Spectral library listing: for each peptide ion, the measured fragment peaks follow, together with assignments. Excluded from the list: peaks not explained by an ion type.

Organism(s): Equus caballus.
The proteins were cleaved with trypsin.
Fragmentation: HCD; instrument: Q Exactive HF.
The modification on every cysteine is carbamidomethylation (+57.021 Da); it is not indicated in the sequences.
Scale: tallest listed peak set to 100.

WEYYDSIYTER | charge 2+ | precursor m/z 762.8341
[1209.544,100] [y9]
[159.092,82] [Imm-W]
[316.129,61] [b2]
[1046.476,52] [y8]
[768.388,51] [y6]
[883.413,44] [y7]
[175.119,42] [y1]
[1338.584,28] [y10]
[568.273,22] [y4]
[288.134,22] [a2]
[681.361,17] [y5]
[158.093,16] [y1-NH3]
Confidence: secure, 99%

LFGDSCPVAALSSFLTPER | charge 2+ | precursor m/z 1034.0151
[1387.759,100] [y13]
[1191.645,47] [y11]
[1120.596,41] [y10]
[936.477,36] [y8]
[1049.558,30] [y9]
[401.215,25] [y3]
[1547.767,16] [y14]
[502.265,16] [y4]
[233.165,15] [a2]
[175.119,11] [y1]
[433.207,11] [b4]
[1290.709,8] [y12]
[1806.862,8] [y17]
[774.395,8] [y14++]
[849.446,7] [y7]
[662.262,7] [b6-H2O]
[261.161,7] [b2]
[680.269,7] [b6]
[318.184,6] [b3]
[1634.838,6] [y15]
[357.160,4] [internal CPV]
[320.125,4] [internal FGD]
[268.165,4] [internal PVA]
[694.383,4] [y13++]
Confidence: secure, 99%

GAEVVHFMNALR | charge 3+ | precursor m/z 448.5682
[444.729,100] [y7++]
[751.392,95] [y6]
[888.451,44] [y7]
[604.323,39] [y5]
[608.319,34] [y10++]
[599.313,33] [y10-H2O++]
[494.263,27] [y8++]
[473.283,20] [y4]
[543.799,18] [y9++]
[237.135,16] [internal VH]
[201.123,15] [internal EV-CO]
[229.118,14] [internal EV]
[987.522,13] [y8]
[175.119,13] [y1]
[258.108,9] [b3]
[336.203,9] [internal VVH]
[285.135,7] [internal HF]
[465.244,7] [internal EVVH]
[359.241,6] [y3]
[173.092,6] [internal AE-CO]
[257.141,6] [internal HF-CO]
[171.149,6] [internal VV-CO]
[209.141,5] [internal VH-CO]
[456.259,5] [y4-NH3]
[288.204,5] [y2]
[201.087,4] [internal AE]
[734.366,4] [y6-NH3]
[384.205,4] [internal VHF]
[871.419,3] [b8]
[211.108,3] [internal EV-H2O]
[587.299,2] [y5-NH3]
[485.749,2] [y8-NH3++]
[357.175,2] [b4]
[199.145,2] [internal VV]
[158.091,2] [y1-NH3]
[575.300,2] [b6-H2O]
[271.177,2] [y2-NH3]
Confidence: secure, 99%

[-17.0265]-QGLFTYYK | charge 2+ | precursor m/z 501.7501
[120.081,100] [Imm-F]
[574.286,44] [y4]
[310.176,38] [y2]
[147.113,26] [y1]
[721.357,23] [y5]
[473.243,16] [y3]
[265.117,12] [b3-NH3]
[512.249,12] [b5-H2O]
[136.076,10] [Imm-Y]
[129.103,9] [y1-H2O]
[130.087,9] [y1-NH3]
[703.347,8] [y5-H2O]
[254.151,7] [a3]
[231.113,6] [internal FT-H2O]
[530.261,5] [b5]
[249.124,5] [internal FT]
[282.144,3] [b3]
[429.215,3] [b4]
[221.130,3] [internal FT-CO]
[169.061,3] [b2]
Confidence: secure, 99%